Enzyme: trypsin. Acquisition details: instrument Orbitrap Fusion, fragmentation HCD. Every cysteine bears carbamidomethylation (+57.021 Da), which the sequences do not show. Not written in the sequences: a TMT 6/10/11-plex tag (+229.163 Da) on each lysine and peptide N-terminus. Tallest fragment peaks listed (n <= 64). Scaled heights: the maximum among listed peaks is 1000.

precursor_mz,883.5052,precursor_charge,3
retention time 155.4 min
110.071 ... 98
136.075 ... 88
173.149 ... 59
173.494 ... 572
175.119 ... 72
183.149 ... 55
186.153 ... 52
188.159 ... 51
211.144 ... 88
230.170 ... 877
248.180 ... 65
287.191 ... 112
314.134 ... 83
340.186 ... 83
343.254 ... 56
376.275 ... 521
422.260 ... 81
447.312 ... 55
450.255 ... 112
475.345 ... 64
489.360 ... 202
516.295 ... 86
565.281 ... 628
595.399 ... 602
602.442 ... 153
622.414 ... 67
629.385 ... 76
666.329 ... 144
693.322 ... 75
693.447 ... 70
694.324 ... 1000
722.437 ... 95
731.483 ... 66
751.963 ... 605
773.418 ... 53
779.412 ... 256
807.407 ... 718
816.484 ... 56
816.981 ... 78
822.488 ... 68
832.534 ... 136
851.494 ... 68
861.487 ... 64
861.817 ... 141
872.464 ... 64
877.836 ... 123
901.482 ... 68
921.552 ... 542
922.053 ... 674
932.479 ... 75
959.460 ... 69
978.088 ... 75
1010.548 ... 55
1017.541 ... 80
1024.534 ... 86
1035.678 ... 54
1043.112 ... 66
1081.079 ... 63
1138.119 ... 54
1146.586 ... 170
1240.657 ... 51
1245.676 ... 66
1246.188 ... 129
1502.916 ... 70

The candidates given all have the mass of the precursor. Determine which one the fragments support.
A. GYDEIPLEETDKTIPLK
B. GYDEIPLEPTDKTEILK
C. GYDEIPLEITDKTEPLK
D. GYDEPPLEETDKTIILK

Best fit: B
Per candidate, the matched b and y ions number 14 for A, 18 for B, 14 for C and 8 for D.

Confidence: very high
Annotated peaks: 136.08 [immonium Y]; 183.15 [int IP-CO]; 211.14 [int IP]; 230.17 [intact tag]; 287.19 [b1]; 314.13 [int PTD]; 340.19 [int EIP]; 376.28 [y1]; 422.26 [a2]; 450.26 [b2]; 489.36 [y2]; 565.28 [b3]; 595.40 [y6^2]; 602.44 [y3]; 666.33 [a4]; 694.32 [b4]; 731.48 [y4]; 751.96 [y9^2]; 779.41 [a5]; 807.41 [b5]; 816.48 [y10^2]; 816.98 [y10^2 isotope]; 832.53 [y5]; 877.84 [prec-NH3^3]; 901.48 [int PTDKTE]; 921.55 [y12^2]; 922.05 [y12^2 isotope]; 978.09 [y13^2]; 1017.54 [b7]; 1146.59 [b8]; 1502.92 [y9]